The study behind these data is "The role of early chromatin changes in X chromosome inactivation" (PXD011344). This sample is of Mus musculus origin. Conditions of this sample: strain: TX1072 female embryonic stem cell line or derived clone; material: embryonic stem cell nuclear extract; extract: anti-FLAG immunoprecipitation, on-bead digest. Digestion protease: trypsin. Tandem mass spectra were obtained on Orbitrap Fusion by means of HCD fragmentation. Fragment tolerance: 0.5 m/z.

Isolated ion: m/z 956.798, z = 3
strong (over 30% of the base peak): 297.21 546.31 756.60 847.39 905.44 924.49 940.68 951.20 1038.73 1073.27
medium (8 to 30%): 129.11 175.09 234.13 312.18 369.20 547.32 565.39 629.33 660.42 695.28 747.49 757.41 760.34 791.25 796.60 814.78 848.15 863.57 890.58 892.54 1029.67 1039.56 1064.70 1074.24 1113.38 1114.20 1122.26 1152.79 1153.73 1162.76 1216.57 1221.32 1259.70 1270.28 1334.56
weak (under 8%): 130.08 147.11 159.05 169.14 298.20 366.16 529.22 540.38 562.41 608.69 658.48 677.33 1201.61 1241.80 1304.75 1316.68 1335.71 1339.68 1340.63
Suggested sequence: ESIPAKS[Phospho]PVPGVDPVVSHSPFDPHHR
Assignment confidence: 70%
Alternative assignments: ES[Phospho]IPAKSPVPGVDPVVSHSPFDPHHR [20%]
Same sequence; the site is what is uncertain.
Organism: Mus musculus; Precursor neutral mass: 2867.372 Da
Annotated peaks (first sequence): 175.09 y1+, 312.18 y2+, 529.22 y4-NH3+, 546.31 y4+, 547.32 y4+ iso1, 565.39 y9++, 658.48 y11++, 660.42 y18+++, 695.28 b7-H3PO4+, 747.49 y13-H2O++, 756.60 y13++, 791.25 y21+++ or y6-NH3+, 814.78 y22+++ or y23-H3PO4+++, 847.39 y23+++, 863.57 y15++, 905.44 y7+, 924.49 parent-H3PO4+++, 940.68 y17++, 951.20 parent-H2O+++, 1029.67 y19-H2O++, 1038.73 y19++, 1073.27 y20-H3PO4++, 1122.26 y20++, 1201.61 b23-H2O++, 1216.57 y10+, 1221.32 y23-H3PO4++ or y22++, 1259.70 b13-H3PO4+, 1270.28 y23++ or b24-H2O++, 1339.68 b13-H2O+